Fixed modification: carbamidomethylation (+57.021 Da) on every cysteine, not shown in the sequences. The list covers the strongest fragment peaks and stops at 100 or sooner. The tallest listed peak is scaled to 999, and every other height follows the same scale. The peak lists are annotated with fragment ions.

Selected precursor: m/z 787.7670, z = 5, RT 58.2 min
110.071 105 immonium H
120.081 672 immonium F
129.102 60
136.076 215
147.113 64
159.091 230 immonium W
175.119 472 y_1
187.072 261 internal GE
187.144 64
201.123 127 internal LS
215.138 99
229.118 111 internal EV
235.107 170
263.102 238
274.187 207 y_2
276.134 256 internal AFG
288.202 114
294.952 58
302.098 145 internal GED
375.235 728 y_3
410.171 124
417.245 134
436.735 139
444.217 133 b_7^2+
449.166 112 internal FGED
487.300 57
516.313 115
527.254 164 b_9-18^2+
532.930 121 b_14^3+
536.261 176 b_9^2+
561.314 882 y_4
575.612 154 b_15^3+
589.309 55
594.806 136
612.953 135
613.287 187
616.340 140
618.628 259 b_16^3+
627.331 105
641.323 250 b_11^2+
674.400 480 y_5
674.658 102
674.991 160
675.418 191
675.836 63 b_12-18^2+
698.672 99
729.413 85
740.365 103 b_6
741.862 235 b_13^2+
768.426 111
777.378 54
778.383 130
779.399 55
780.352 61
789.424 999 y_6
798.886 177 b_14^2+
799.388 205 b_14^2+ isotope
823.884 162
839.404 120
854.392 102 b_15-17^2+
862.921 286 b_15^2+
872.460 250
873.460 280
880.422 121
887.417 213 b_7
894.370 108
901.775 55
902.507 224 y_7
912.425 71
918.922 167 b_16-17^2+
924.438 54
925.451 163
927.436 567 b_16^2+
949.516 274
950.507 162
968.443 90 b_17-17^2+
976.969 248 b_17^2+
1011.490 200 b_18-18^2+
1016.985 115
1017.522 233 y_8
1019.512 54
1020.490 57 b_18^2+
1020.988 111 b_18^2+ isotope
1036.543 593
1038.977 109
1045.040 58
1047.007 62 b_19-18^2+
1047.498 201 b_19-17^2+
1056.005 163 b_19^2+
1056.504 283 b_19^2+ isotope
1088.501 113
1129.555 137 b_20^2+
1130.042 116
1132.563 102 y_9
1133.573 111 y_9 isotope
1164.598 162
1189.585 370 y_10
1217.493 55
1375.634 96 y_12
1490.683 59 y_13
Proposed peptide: NLHTHHFPSPLSNNQEVSAFGEDGEGDDLDLWTVR as its M+1 isotope
Estimated confidence: 90%
Competing matches: none
Modifications: none | Elemental formula: C171H249N49O59 | Theoretical neutral mass: 3932.7990 Da | Explained intensity: 64% | Organism: Homo sapiens | Precursor neutral mass: 3933.799 Da (M+1 peak) | Stretches of unproven order: N1-H6, P8-S9, P10-L11, S12-N13, G21-E22, G24-E25

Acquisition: The biological material was derived from Homo sapiens. Protein cleavage by trypsin. Fragmentation used: HCD.